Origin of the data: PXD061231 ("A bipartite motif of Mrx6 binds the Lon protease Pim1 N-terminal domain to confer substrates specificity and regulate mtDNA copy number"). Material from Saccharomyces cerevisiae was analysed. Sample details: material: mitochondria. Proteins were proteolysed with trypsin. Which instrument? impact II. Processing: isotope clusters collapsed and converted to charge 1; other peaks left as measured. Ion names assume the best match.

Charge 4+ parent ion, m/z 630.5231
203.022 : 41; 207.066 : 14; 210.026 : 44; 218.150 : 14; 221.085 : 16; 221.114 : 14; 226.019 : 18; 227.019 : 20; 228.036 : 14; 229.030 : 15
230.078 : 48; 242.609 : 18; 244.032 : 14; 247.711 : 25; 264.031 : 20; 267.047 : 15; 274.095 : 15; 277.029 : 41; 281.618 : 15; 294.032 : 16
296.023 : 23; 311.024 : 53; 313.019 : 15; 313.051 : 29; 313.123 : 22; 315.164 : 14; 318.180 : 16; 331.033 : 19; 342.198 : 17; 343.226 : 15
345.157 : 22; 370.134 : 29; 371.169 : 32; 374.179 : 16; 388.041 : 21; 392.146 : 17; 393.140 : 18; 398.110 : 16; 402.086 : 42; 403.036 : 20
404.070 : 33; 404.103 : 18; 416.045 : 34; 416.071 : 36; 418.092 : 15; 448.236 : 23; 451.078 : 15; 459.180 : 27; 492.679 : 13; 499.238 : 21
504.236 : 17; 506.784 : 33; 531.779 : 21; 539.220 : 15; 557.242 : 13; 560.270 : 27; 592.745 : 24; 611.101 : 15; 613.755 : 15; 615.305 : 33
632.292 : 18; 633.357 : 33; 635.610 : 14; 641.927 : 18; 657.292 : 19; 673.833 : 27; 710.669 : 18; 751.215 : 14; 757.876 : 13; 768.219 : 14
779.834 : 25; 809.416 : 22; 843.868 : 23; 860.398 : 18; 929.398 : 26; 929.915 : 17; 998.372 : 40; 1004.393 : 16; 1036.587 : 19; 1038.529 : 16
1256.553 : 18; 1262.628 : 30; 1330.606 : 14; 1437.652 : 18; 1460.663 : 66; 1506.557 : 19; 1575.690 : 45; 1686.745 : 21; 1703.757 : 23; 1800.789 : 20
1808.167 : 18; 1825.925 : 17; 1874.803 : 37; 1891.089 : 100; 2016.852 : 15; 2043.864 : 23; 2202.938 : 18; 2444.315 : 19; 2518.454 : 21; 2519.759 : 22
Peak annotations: 318.180 is y3 +GNK | 560.270 is y5 +NQ | 860.398 is y7 +WN | 1460.663 is y13 | 1575.690 is y14 +D | 1703.757 is y15 +Q | 1874.803 is y17 +GN | 230.078 is b3 +DGG | 459.180 is b6 +ASA | 657.292 is y6-NH3 | 779.834 is y14-NH3^2 | 1686.745 is y15-NH3 | 843.868 is y15-NH3^2 | 1800.789 is y16-NH3 | 929.398 is y17-NH3^2 | 2043.864 is y18-NH3 | 370.134 is b5-H2O | 345.157 is internal SAW
First choice: DGGASAWGNQDDGNRSAWNNQGNK (prob. 0.90)
PTMs: none; Molecular formula: C101H147N37O40; Cleavages seen: 9 of 23; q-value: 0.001; Taxon: Saccharomyces cerevisiae; Order not shown by the fragments: D1-G3, A4-A6, G8-N9, D12-A17, W18-N19, N20-Q21, G22-K24